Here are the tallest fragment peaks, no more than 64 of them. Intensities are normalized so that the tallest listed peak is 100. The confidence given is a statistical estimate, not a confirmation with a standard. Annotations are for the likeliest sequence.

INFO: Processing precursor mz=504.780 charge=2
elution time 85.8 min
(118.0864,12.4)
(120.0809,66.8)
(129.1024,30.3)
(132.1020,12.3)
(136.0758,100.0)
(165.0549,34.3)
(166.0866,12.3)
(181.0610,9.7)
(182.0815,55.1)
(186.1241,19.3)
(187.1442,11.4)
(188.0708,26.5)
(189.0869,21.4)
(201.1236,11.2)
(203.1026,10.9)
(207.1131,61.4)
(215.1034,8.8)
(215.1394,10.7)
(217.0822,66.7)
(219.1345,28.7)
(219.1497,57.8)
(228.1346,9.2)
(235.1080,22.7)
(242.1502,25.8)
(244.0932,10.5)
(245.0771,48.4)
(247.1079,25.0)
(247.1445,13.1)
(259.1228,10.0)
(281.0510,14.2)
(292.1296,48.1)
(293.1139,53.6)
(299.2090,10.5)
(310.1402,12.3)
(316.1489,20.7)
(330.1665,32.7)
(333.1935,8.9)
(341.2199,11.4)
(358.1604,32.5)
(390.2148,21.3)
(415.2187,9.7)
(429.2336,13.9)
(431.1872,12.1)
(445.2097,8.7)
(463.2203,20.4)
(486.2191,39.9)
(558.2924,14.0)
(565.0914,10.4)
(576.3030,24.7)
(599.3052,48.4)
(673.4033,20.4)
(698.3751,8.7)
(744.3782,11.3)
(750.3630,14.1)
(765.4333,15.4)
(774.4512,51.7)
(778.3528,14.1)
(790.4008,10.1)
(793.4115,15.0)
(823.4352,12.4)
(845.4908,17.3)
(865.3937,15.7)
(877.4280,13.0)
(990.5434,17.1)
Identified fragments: 333.1935: y2 +KW | 390.2148: y3 +G | 673.4033: y6 +GLI | 774.4512: y7 +T | 845.4908: y8 +A | 235.1080: b2 +YA | 207.1131: a2 | 136.0758: Y immonium
Candidate peptides:
- YATGLIGKW (very high)
Theoretical neutral mass: 1007.5440 Da
Bond coverage: 5 of 8
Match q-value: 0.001
Observed mass: 1007.545 Da

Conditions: Organism(s): Homo sapiens. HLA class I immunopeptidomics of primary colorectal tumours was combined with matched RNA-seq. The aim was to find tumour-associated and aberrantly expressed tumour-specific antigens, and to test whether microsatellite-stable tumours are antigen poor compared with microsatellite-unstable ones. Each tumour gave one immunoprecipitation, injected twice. Sample details: material: primary tumor tissue (large intestine); clinical group: colorectal adenocarcinoma; extract: HLA class I peptides (W6/32 immunoprecipitation). The spectra come from peptides that were not subjected to protease digestion. The data come from Orbitrap Ascend.